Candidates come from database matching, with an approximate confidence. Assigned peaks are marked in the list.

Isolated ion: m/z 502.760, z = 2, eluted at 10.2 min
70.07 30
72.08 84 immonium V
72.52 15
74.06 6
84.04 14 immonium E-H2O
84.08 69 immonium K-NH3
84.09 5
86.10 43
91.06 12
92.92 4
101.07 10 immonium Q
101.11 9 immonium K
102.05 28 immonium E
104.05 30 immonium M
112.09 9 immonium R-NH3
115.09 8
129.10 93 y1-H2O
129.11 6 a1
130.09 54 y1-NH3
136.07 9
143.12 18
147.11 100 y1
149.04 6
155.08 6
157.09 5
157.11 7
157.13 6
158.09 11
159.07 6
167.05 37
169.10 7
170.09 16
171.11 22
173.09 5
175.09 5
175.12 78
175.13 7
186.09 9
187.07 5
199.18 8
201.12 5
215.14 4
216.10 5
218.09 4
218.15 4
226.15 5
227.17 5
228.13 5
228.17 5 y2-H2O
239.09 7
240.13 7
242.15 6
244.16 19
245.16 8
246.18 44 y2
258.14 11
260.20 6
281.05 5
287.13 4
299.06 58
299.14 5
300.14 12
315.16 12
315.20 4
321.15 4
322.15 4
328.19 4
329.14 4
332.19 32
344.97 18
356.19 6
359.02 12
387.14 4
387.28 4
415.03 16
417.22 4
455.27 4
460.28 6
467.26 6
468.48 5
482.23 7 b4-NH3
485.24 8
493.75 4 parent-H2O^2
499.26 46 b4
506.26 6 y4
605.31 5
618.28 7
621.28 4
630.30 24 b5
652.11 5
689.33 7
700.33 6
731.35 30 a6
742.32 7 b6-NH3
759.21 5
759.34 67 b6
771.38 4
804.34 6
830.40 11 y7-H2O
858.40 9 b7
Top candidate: RVQDMEVK
Match probability: 90%
Modified residues: none; Formula: C41H73N13O14S; Calculated monoisotopic mass: 1003.5121 Da; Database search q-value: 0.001; From protein: Uncharacterized protein (NITMOv2_4135, A0A0K2GIS9); Position in protein: 55-62; Precursor neutral mass: 1003.505 Da; Stretches of unproven order: R1-D4

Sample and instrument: Taxonomy: Nitrospira moscoviensis. Recorded for this sample: run type: fraction series; strain: M-1; genome: NZ_CP011801.1; material: cells; medium: NOB mineral salts medium with nitrite; setting: membrane bioreactor, steady state; extract: soluble protein fraction, high pH reversed-phase fractionated; fraction: high pH fraction 1. The protease here was trypsin. MS/MS acquired on Q Exactive.